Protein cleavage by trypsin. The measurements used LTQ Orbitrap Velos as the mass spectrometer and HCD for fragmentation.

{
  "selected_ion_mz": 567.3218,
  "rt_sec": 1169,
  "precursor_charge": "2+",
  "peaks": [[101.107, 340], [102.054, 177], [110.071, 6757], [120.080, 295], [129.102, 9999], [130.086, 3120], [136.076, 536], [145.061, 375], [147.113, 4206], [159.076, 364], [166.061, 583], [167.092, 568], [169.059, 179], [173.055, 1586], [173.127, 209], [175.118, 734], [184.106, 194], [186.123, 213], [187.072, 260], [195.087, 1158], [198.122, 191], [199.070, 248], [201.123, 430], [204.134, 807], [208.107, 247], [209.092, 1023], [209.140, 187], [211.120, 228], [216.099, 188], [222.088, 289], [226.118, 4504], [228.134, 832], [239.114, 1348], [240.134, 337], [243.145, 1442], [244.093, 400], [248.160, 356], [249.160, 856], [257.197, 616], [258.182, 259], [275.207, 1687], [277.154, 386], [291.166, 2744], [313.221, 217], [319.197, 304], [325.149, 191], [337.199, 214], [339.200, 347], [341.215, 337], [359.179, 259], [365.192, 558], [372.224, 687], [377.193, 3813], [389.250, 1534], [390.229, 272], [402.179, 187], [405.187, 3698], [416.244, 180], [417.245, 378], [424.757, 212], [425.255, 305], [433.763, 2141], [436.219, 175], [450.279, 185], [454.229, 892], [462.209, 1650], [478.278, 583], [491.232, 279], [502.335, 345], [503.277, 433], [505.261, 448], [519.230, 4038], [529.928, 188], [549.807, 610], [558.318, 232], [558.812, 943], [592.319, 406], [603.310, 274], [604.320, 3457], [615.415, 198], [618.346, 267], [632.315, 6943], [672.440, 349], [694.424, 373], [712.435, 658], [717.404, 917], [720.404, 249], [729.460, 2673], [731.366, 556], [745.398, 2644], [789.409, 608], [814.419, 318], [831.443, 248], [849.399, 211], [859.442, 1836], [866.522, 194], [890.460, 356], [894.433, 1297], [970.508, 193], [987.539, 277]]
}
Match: M(ox)GISNILKNK (75%)
Neutral mass: 1132.629 Da
Ions assigned: 101.107 immonium K, 129.102 y1-H2O, 130.086 y1-NH3, 147.113 y1, 243.145 y2-H2O, 372.224 y3-NH3, 389.250 y3, 405.187 b4, 491.232 a5, 502.335 y4, 519.230 b5, 558.318 precursor-H2O^2+, 558.812 precursor-NH3^2+, 604.320 a6, 615.415 y5, 632.315 b6, 712.435 y6-NH3, 717.404 a7, 729.460 y6, 745.398 b7, 970.508 b9-NH3, 987.539 b9